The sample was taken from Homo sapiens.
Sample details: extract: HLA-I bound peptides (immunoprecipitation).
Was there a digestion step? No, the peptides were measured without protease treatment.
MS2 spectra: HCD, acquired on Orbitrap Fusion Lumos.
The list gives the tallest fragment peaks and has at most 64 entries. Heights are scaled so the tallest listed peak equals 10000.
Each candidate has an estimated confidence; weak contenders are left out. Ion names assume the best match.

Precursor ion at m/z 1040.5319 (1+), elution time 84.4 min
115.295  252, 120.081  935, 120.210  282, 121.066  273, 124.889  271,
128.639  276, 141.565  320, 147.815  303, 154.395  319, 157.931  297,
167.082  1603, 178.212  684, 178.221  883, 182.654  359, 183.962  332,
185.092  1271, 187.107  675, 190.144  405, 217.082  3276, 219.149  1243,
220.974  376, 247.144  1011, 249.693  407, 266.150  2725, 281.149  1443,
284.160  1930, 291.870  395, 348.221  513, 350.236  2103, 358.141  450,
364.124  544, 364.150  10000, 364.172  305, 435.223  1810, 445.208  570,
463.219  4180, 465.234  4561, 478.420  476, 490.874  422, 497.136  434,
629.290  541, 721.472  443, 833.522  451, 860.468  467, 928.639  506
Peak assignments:
ion	m/z
y2	281.149
y4	465.234
b2	217.082
b3	364.150
b4	463.219
b4-H2O	445.208
a4	435.223
int(PS-H2O)	167.082
int(PS)	185.092
int(SV)	187.107
int(FV-CO)	219.149
int(FV)	247.144
int(PSV-H2O)	266.150
int(PSV)	284.160
immonium F	120.081
Peptide: SEFVIPSVY, probability 0.99
Modifications: none
Calculated mass: 1039.5226 Da
Precursor mass error: +1.9 ppm
Bonds covered: 5 of 8
Protein: E3 ubiquitin-protein ligase makorin-2 (MKRN2, Q9H000)
Position in protein: 295-303
Species: Homo sapiens
Precursor neutral mass: 1039.525 Da